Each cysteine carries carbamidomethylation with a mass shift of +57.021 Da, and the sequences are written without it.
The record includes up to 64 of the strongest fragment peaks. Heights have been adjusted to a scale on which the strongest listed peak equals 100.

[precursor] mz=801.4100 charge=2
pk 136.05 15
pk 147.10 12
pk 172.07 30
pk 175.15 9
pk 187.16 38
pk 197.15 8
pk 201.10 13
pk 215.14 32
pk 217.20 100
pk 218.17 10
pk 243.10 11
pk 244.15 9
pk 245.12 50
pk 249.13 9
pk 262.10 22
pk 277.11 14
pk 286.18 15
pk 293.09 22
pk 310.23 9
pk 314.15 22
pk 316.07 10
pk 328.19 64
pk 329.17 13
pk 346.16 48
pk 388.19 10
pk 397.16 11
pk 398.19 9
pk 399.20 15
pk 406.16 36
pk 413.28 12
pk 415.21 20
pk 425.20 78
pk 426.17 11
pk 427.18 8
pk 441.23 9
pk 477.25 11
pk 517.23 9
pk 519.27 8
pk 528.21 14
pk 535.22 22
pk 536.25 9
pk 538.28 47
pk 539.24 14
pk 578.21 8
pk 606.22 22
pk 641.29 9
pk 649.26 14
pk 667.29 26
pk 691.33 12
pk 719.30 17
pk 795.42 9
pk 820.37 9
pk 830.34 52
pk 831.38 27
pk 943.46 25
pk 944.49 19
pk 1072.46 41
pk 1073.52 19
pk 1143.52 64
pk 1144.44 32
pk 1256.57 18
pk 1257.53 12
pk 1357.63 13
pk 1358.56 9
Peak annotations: 147.10 is y1 +K, 262.10 is y2 +D, 425.20 is y3 +Y, 538.28 is y4 +I, 667.29 is y5 +E, 830.34 is y6 +Y, 943.46 is y7 +I, 1072.46 is y8 +E, 1143.52 is y9 +A, 1256.57 is y10 +L, 1357.63 is y11 +T, 245.12 is b2 +ML, 346.16 is b3 +T, 649.26 is y5-18, 328.19 is b3-18, 441.23 is b4-18, 641.29 is b6-18, 217.20 is a2, 136.05 is immonium Y, 426.17 is y3 M+1, 539.24 is y4 M+1, 831.38 is y6 M+1, 944.49 is y7 M+1, 1073.52 is y8 M+1, 1144.44 is y9 M+1, 1257.53 is y10 M+1, 1358.56 is y11 M+1
Suggested sequence: MLTLAEIYEIYDK - near certain
Modified residues: none | Calculated monoisotopic mass: 1600.8058 Da | Precursor error: -0.2 ppm | Cleavages seen: 11 of 12 | Observed mass: 1600.805 Da | Residues whose order the peaks leave open: M1-L2

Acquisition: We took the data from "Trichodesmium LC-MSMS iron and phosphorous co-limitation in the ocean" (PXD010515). Derived from Trichodesmium erythraeum IMS101. Recorded for this sample: strain: IMS101. The proteins were cleaved with trypsin. Mass spectrometer used: Orbitrap Fusion. Fragments were measured at unit resolution, so match them within 0.5 m/z.